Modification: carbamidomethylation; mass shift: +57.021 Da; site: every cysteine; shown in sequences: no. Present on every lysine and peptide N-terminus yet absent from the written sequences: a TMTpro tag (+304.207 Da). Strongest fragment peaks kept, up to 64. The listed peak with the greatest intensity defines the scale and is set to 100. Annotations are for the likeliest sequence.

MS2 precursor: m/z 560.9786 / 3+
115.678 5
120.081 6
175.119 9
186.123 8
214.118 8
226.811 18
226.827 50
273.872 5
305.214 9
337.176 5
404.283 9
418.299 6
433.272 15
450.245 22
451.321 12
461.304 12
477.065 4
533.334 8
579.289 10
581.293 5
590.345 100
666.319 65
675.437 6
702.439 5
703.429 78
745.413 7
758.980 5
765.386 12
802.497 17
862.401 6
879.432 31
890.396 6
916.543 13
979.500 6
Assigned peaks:
| m/z | ion |
|---|---|
| 175.119 | y1 |
| 450.245 | y4 |
| 579.289 | y5 |
| 666.319 | y6 |
| 765.386 | y7 |
| 879.432 | y8 |
| 404.283 | b1 |
| 461.304 | b2 |
| 590.345 | b3 |
| 703.429 | b4 |
| 802.497 | b5 |
| 916.543 | b6 |
| 862.401 | y8-NH3 |
| 675.437 | a4 |
| 186.123 | VN-CO internal |
| 214.118 | VN internal |
| 120.081 | imm(F) |
| 305.214 | tag ion |
Likeliest peptide: VGELVNVSEGFAR
Probability correct: 99%
Competing matches: -
Precursor mass error: -1.6 ppm | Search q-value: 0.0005 | Protein: Large ribosomal subunit protein bL9 (rplI, Q6MRP1) | Order not shown by the fragments: G10-A12

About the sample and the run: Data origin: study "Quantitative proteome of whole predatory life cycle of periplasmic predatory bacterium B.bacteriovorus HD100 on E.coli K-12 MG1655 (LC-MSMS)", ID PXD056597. The material is from Bdellovibrio bacteriovorus HD100. Recorded for this sample: strain: HD100 and K-12 MG1655; material: cell pellet; genotype: wild type; medium: Ca/HEPES buffer. Enzyme: trypsin. The spectra were recorded on Orbitrap Fusion Lumos.